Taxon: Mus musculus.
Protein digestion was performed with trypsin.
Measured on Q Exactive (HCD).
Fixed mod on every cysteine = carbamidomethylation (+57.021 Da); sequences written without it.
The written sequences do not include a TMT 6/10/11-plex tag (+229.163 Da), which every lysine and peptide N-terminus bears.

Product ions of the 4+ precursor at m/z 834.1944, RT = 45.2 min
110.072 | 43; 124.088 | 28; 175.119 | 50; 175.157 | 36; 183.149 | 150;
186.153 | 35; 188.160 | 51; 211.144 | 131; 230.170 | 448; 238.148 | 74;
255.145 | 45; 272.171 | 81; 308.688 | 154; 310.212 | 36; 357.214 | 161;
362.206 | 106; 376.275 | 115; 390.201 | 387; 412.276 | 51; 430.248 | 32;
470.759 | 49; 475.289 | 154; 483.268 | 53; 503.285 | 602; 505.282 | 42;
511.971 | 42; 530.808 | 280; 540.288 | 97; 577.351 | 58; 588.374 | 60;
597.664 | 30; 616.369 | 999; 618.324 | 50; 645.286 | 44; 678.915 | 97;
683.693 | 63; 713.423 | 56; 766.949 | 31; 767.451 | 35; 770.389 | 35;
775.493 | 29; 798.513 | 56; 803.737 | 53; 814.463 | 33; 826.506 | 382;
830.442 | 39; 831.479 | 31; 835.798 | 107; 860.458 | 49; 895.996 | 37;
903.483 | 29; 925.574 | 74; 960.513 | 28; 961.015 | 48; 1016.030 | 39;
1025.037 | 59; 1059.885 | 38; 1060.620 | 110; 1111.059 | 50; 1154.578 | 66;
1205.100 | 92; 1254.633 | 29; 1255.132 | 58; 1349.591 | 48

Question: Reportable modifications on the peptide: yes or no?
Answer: No, none.

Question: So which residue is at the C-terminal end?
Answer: Arginine, written R.

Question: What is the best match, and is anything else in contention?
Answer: CILPLVTSGDEEEEKDYKGPNPR [99%]

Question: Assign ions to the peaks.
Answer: b3 at 616.369, b2 at 503.285, tag ion at 230.170, b1 at 390.201, b5 at 826.506, y7++ at 530.808, a2 at 475.289, internal-LP-CO at 183.149, internal-LP at 211.144, a1 at 362.206, y5 at 540.288, y17++ at 1205.100, y2 at 272.171, b6 at 925.574, y16++ at 1154.578, y13+++ at 683.693, a3 at 588.374, y13++ at 1025.037, y18++ M+1 at 1255.132, a5 at 798.513, b4 at 713.423, y17+++ at 803.737, y4 at 483.268, y15++ at 1111.059, y1 at 175.119, y12++ M+1 at 961.015, y2-NH3 at 255.145, y13-H2O++ at 1016.030, y11++ at 895.996, internal-PLV at 310.212, y9++ M+1 at 767.451, y10++ at 831.479, y9++ at 766.949, y11+++ at 597.664, y18++ at 1254.633, y12++ at 960.513

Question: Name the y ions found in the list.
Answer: y1, y2, y4, y5, y7, y9, y10, y11, y12, y13, y15, y16, y17 and y18.